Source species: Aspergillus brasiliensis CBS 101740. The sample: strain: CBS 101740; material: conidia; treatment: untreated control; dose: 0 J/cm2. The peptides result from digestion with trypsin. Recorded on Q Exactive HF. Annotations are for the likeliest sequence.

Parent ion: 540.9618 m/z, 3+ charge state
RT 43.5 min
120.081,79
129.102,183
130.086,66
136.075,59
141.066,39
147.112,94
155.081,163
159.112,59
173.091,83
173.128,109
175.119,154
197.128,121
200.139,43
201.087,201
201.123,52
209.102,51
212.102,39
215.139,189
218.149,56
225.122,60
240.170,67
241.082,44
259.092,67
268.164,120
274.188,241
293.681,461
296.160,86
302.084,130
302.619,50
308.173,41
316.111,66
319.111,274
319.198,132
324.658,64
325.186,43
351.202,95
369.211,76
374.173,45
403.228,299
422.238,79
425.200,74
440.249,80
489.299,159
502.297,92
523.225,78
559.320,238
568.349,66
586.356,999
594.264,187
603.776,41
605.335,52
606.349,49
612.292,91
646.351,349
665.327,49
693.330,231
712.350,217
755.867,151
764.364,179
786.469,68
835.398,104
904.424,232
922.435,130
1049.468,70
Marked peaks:
y1: 147.112
y2: 218.149
y3: 319.198
y5: 489.299
y6: 586.356
y6^2: 293.681
y8: 786.469
b5: 523.225
b6: 594.264
b7: 693.330
b8: 764.364
b9: 835.398
b10: 922.435
y1-18: 129.102
y1-17: 130.086
y2-18: 200.139
y2-17: 201.123
y6-18: 568.349
b8-17^2: 374.173
b10-18: 904.424
int(LPG): 268.164
int(VHA): 308.173
int(ASLP): 369.211
int(PGITA): 440.249
Putative IDs:
1. GNDVHAVAASLPGITAK [confident]
Chemical formula: C70H117N21O23; Mass error: +0.3 ppm; Source protein: Fatty acid synthase subunit beta (ASPBRDRAFT_194025, A0A1L9UV02); Location: 116-132; Neutral mass: 1619.864 Da; Order not fixed by the main ion series: G1-H5, G13-I14